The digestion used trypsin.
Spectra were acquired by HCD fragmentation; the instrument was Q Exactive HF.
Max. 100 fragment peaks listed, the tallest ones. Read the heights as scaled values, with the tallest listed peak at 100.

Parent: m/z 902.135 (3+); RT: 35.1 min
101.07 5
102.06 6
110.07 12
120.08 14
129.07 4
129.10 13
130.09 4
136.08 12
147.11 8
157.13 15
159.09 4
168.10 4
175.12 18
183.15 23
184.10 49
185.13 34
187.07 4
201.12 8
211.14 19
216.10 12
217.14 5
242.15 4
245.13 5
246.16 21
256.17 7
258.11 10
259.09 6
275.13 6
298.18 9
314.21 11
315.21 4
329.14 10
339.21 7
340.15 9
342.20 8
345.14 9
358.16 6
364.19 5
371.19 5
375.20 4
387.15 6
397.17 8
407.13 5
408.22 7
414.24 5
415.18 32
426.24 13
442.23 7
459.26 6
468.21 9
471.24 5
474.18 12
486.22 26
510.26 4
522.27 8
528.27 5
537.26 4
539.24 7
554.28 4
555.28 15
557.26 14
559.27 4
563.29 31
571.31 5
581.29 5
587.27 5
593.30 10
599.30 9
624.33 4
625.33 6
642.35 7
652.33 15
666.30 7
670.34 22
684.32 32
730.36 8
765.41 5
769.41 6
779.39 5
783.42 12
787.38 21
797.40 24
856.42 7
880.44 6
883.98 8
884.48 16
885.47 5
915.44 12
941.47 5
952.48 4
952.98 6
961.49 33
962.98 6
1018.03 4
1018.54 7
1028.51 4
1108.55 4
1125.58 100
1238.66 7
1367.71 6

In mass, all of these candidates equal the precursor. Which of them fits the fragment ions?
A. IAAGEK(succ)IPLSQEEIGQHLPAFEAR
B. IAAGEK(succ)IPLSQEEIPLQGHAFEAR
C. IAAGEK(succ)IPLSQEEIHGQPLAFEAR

The answer is B, IAAGEK(succ)IPLSQEEIPLQGHAFEAR. Matched b and y ions: 17 for A, 21 for B and 17 for C.

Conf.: very strong
Interpreted peaks: 175.12 y(1); 246.16 y(2); 375.20 y(3); 522.27 y(4); 593.30 y(5); 730.36 y(6); 787.38 y(7); 915.44 y(8); 1028.51 y(9); 1125.58 y(10); 563.29 y(10)²⁺; 1238.66 y(11); 1367.71 y(12); 856.42 y(15)²⁺; 961.49 y(17)²⁺; 1018.03 y(18)²⁺; 185.13 b(2); 256.17 b(3); 442.23 b(5); 670.34 b(6); 783.42 b(7); 1108.55 y(10)-NH3; 554.28 y(10)-H2O²⁺; 952.48 y(17)-H2O²⁺; 952.98 y(17)-NH3²⁺; 652.33 b(6)-H2O; 765.41 b(7)-H2O; 157.13 a(2); 414.24 a(5); 642.35 a(6); 129.07 internal-AG; 183.15 internal-IP-CO; 187.07 internal-GE; 201.12 internal-LS; 211.14 internal-IP; 216.10 internal-SQ; 242.15 internal-LQ; 258.11 internal-QE; 259.09 internal-EE; 298.18 internal-PLS; 314.21 internal-K(succ)I-CO; 329.14 internal-AAGE; 340.15 internal-EK(succ)-H2O; 342.20 internal-K(succ)I; 345.14 internal-SQE; 358.16 internal-EK(succ); 387.15 internal-QEE; 415.18 internal-GEK(succ); 426.24 internal-PLSQ; 474.18 internal-SQEE; 486.22 internal-AGEK(succ); 528.27 internal-GEK(succ)I; 555.28 internal-PLSQE; 684.32 internal-PLSQEE; 101.07 Q immonium; 102.06 E immonium; 110.07 H immonium; 120.08 F immonium; 1018.54 y(18)²⁺ isotope